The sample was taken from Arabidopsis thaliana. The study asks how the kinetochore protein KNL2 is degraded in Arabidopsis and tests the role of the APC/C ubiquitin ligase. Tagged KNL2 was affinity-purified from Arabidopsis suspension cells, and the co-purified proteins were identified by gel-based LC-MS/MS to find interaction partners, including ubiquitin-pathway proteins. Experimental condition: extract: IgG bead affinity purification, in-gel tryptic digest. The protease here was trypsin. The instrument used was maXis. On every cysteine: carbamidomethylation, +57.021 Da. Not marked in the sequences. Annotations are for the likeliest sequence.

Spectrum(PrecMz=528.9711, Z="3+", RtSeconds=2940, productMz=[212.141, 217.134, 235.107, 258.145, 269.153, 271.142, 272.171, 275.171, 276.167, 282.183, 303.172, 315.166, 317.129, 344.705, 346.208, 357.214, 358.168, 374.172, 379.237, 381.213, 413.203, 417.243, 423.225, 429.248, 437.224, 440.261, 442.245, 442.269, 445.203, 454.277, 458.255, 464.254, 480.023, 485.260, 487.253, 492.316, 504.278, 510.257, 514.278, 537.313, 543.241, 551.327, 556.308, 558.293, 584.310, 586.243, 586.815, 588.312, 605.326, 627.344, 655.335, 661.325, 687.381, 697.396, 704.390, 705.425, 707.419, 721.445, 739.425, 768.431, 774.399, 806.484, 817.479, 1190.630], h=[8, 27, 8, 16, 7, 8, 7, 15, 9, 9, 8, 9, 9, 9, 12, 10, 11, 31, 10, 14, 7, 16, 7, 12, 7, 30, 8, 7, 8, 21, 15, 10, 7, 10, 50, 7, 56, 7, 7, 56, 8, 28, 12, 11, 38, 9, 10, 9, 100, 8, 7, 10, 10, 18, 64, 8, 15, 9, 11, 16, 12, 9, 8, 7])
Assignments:
y6 605.326
y7 704.390
y5 504.278
y5-NH3 487.253
internal-PLPFE 584.310
internal-PFE 374.172
internal-PLPFEL 697.396
y2-NH3 258.145
y4 417.243
b7 768.431
y2 275.171
y3 346.208
y7-NH3 687.381
y11-H2O^2+ 586.815
b3 282.183
internal-AAQ 271.142
y6^2+ 303.172
y8 817.479
b5 492.316
y11 1190.630
Candidates:
1. LAPLPFELVTSAAQK 99%
PTMs: none | Molecular formula: C74H121N17O21 | Theoretical neutral mass: 1583.8923 Da | Precursor error: -0.5 ppm | Explained intensity: 49% | Bond coverage: 10 of 14 | Precursor neutral mass: 1583.891 Da